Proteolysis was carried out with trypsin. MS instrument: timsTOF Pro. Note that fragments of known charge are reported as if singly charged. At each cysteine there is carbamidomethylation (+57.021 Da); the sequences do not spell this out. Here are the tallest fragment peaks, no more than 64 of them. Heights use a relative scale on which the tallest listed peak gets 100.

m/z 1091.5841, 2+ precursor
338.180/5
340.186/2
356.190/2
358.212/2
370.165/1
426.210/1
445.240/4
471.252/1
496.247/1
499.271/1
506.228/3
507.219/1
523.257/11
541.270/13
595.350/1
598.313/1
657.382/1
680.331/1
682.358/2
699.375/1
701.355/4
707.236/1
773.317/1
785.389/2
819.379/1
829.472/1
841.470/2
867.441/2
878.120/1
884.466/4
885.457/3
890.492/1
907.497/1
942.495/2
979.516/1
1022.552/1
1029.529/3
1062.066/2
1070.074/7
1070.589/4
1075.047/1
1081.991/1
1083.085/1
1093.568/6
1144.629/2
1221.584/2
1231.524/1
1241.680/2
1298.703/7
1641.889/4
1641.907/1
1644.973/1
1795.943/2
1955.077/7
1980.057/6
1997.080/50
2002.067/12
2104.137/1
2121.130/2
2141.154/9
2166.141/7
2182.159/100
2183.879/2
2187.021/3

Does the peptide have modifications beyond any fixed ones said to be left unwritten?
Yes. Modification(s): carbamylation on K5.

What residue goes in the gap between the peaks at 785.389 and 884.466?
Gap: 99.077 | Match: valine (V) | Residue mass: 99.068

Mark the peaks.
2182.16: p
1997.08: y_20
541.27: b_5
523.26: b_5-H2O
1298.70: y_14
1980.06: y_20-NH3
338.18: int. PSK(carb)-H2O
445.24: y_4
1641.89: y_17
884.47: b_8
701.36: y_7
1029.53: y_11
867.44: b_8-NH3
942.50: y_10
785.39: b_7
1241.68: y_13
1795.94: y_18-NH3
356.19: int. PSK(carb)
358.21: y_3
370.17: b_4
699.38: int. PSK(carb)PFV
1022.55: b_10-H2O

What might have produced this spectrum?
1. GQPSK(carb)PFVGVLSAGINAASPNK (prob. 90%)

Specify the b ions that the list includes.
b4, b5, b7 and b8.